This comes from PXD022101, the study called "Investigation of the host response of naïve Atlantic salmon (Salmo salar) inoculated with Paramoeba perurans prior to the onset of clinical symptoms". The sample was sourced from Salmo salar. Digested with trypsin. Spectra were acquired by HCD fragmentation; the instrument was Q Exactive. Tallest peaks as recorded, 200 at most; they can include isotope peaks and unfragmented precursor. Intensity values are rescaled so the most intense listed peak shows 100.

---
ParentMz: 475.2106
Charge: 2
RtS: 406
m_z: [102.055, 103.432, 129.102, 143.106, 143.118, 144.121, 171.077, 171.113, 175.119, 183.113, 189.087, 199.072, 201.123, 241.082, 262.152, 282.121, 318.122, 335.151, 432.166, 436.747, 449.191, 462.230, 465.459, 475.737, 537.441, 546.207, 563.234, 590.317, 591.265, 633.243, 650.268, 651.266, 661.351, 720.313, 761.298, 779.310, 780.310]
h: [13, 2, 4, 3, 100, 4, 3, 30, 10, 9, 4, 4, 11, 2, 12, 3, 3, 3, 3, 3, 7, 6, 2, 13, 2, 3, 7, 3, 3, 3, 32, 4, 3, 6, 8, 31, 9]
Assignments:
- y1 +R, 175.119
- y2 +C(cam), 335.151
- y3 +N, 449.191
- y4 +N, 563.234
- y4++, 282.121
- y5 +S, 650.268
- y6 +E, 779.310
- b2 +GL, 171.113
- y2-NH3, 318.122
- y3-NH3, 432.166
- y4-NH3, 546.207
- y5-NH3, 633.243
- y6-H2O, 761.298
- a2, 143.118
- immonium E, 102.055
- a2 iso1, 144.121
- y5 iso1, 651.266
- y6 iso1, 780.310
Peptide call: GLESNNC(cam)R
Confidence: 0.99
PTMs: carbamidomethylation on C7 | Monoisotopic mass: 948.4083 Da | Mass error: -1.8 ppm | Explained intensity: 74% | From protein: Plasminogen (plg, A0A1S3S8H0) | Location: 521-528 | Taxon: Salmo salar